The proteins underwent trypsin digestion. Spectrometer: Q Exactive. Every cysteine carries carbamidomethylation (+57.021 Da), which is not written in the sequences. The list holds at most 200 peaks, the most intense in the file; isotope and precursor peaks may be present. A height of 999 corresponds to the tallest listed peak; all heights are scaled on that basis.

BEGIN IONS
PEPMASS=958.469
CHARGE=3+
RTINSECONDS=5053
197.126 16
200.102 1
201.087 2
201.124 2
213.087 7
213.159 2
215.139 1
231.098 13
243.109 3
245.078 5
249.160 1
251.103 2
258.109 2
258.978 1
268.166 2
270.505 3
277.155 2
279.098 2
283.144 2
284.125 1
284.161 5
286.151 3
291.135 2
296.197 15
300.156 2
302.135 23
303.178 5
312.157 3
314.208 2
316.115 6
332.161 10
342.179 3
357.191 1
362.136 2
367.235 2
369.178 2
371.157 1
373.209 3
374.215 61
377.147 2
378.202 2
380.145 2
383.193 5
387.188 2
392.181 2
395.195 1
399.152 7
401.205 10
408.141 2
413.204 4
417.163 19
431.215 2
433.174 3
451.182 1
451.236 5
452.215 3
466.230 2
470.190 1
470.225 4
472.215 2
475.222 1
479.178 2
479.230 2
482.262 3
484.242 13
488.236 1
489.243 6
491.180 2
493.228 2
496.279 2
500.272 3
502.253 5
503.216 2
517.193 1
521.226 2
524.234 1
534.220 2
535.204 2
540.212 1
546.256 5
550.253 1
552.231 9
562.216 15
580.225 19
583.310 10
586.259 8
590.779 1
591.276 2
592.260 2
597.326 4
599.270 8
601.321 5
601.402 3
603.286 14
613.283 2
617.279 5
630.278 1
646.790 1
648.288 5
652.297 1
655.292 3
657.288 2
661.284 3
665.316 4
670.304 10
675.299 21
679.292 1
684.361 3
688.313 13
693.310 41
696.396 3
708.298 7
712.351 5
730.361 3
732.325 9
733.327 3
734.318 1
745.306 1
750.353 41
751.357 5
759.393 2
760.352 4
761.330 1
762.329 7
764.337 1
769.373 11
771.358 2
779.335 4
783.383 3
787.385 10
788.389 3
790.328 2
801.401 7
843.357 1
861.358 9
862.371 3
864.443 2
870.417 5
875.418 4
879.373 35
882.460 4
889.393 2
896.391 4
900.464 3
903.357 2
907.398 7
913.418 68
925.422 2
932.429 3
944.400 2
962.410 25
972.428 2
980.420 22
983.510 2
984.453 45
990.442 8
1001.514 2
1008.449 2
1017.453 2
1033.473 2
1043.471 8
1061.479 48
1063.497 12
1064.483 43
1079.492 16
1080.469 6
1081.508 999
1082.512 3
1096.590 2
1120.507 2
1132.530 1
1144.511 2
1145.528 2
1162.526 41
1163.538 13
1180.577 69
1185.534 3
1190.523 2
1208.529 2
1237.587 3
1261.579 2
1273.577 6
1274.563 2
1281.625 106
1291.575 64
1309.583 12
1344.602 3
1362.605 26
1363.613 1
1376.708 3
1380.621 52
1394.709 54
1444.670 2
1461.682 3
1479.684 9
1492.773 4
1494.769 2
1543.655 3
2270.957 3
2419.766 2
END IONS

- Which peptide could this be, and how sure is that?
  TAEDYLGETVTEAVITVPAYFNDAQR (confident)

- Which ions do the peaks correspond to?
  200.102 is int AQ, 201.087 is int AE, 201.124 is int TV, 213.087 is int ET-H2O, 213.159 is int VI, 215.139 is int IT, 231.098 is int ET, 245.078 is int ED, 249.160 is int YL-CO, 251.103 is int DY-CO, 268.166 is int VPA, 277.155 is int YL, 279.098 is int DY, 284.125 is b3-H2O, 286.151 is y2-NH3, 296.197 is int VIT-H2O, 300.156 is int LGE, 302.135 is b3, 303.178 is y2, 314.208 is int VIT, 316.115 is int AED, 332.161 is int PAY, 357.191 is y3-NH3, 374.215 is y3, 377.147 is int FND, 387.188 is int GETV, 392.181 is int DYL, 399.152 is b4-H2O, 401.205 is int LGET, 408.141 is int EDY, 417.163 is b4, 431.215 is int ETVT, 472.215 is y4-NH3, 479.178 is int AEDY, 479.230 is int PAYF, 489.243 is y4, 521.226 is int EDYL, 540.212 is int YFND, 552.231 is a5, 562.216 is b5-H2O, 580.225 is b5, 586.259 is y5-NH3, 603.286 is y5, 665.316 is a6, 675.299 is b6-H2O, 693.310 is b6, 708.298 is int PAYFND, 732.325 is b7-H2O, 733.327 is b7-H2O isotope, 750.353 is y6, 751.357 is y6 isotope, 861.358 is b8-H2O, 879.373 is b8, 896.391 is y7-NH3, 913.418 is y7, 962.410 is b9-H2O, 980.420 is b9, 984.453 is y8, 1061.479 is b10-H2O, 1063.497 is y9-H2O, 1064.483 is y9-NH3, 1079.492 is b10, 1081.508 is y9, 1082.512 is y9 isotope, 1162.526 is b11-H2O, 1163.538 is b11-H2O isotope, 1180.577 is y10, 1281.625 is y11, 1291.575 is b12-H2O, 1309.583 is b12, 1362.605 is b13-H2O, 1363.613 is b13-H2O isotope, 1376.708 is y12-H2O, 1380.621 is b13, 1394.709 is y12, 1461.682 is b14-H2O, 1479.684 is b14

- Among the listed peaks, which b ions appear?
  b3, b4, b5, b6, b8, b9, b10, b12, b13 and b14.

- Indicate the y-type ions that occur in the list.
  y2, y3, y4, y5, y6, y7, y8, y9, y10, y11 and y12.